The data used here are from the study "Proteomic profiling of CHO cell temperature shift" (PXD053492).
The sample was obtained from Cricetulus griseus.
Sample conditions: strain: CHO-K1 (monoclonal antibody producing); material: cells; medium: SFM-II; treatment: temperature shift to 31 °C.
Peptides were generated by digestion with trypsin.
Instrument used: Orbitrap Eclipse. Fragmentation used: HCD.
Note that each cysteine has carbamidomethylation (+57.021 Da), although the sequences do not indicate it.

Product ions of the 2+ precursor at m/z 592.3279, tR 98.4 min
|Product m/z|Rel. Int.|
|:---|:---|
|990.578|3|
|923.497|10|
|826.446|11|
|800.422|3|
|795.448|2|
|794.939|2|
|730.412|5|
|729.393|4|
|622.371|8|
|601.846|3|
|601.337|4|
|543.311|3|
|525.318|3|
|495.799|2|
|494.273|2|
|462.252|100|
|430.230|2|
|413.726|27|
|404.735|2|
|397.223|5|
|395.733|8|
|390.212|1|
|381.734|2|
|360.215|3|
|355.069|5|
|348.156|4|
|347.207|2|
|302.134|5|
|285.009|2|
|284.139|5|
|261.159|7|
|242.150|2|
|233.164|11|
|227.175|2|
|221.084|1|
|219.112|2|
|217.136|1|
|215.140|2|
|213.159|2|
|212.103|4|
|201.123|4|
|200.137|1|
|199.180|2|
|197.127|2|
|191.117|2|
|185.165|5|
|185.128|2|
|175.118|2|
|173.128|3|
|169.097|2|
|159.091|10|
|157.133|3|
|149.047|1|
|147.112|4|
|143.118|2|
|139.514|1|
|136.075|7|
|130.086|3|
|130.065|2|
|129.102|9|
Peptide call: LFPPWIKPAD, firm
Molecular formula: C60H86N12O13; Calculated monoisotopic mass: 1182.6437 Da; Mass error: -2.1 ppm; Cleavages seen: 6 of 9; Peptide ends: one end was not made by the enzyme; Residues the ladder does not order: L1-F2, P8-D10
Identified fragments: {"159.091": "W immonium", "169.097": "int(PA)", "233.164": "a2", "261.159": "b2", "284.139": "int(PW)", "302.134": "y3", "397.223": "int(PWI)", "413.726": "y7^2+", "430.230": "y4", "462.252": "y8^2+", "494.273": "int(PPWI)", "525.318": "int(PWIK)", "543.311": "y5", "622.371": "int(PPWIK)", "729.393": "y6", "826.446": "y7", "923.497": "y8"}